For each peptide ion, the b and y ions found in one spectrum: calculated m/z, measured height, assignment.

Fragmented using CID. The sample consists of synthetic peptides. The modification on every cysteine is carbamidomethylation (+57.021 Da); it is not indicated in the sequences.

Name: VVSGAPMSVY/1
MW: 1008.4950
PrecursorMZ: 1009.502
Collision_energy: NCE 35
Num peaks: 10
368.182 2 y3
414.235 4 b5
511.287 7 b6
596.275 100 y5
642.328 13 b7
667.312 4 y6
724.333 4 y7
729.360 27 b8
811.365 22 y8
828.428 96 b9

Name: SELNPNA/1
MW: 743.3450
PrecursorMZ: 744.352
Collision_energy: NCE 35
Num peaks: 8
217.082 2 b2
301.151 100 y3
330.166 2 b3
415.194 19 y4
444.209 31 b4
528.278 15 y5
541.262 8 b5
655.305 13 b6

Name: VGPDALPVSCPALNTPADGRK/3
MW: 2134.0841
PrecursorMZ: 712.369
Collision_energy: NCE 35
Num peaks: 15
360.235 1 y3
369.177 3 b4
440.214 2 b5
553.298 11 b6
570.312 1 y11^2+
643.352 2 y6
650.351 2 b7
693.843 6 y13^2+
791.904 100 y15^2+
848.446 20 y16^2+
858.443 3 y8
883.965 9 y17^2+
941.478 3 y18^2+
990.004 3 y19^2+
1018.515 3 y20^2+

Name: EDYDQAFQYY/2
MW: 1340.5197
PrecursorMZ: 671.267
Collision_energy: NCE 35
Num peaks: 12
345.145 67 y2
408.140 6 b3
473.203 67 y3
523.167 28 b4
620.271 100 y4
651.226 72 b5
691.309 39 y5
722.263 78 b6
819.367 39 y6
869.331 83 b7
997.390 89 b8
1160.453 83 b9

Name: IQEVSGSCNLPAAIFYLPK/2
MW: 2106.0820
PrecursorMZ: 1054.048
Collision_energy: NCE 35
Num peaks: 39
357.250 7 y3
371.193 3 b3
470.261 5 b4
510.300 1 y9^2+
520.313 5 y4
557.293 4 b5
614.314 4 b6
623.863 3 y11^2+
667.381 32 y5
701.346 9 b7
703.879 2 y12^2+
747.395 3 y13^2+
780.465 19 y6
819.421 14 y15^2+
851.503 9 y7
861.377 8 b8
868.956 9 y16^2+
922.540 19 y8
933.477 25 y17^2+
975.420 10 b9
997.506 14 y18^2+
1019.592 100 y9
1088.504 26 b10
1132.677 15 y10
1185.557 3 b11
1246.719 15 y11
1256.594 5 b12
1327.631 9 b13
1406.750 18 y12
1440.715 16 b14
1493.782 9 y13
1550.804 19 y14
1587.784 2 b15
1637.836 19 y15
1736.904 4 y16
1750.847 7 b16
1863.931 15 b17
1865.947 4 y17
1994.005 1 y18

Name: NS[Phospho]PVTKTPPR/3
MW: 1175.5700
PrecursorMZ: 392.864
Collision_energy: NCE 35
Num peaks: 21
175.119 3 y1
185.116 14 y3^2+
235.640 28 y4^2+
272.172 13 y2
282.049 12 b2
299.687 6 y5^2+
350.211 14 y6^2+
354.160 100 b6^2+
369.224 62 y3
379.101 2 b3
399.745 6 y7^2+
404.684 5 b7^2+
448.272 32 y8^2+
453.210 3 b8^2+
470.272 15 y4
478.170 3 b4
501.736 3 b9^2+
531.771 27 y9^2+
598.367 2 y5
699.415 2 y6
707.312 5 b6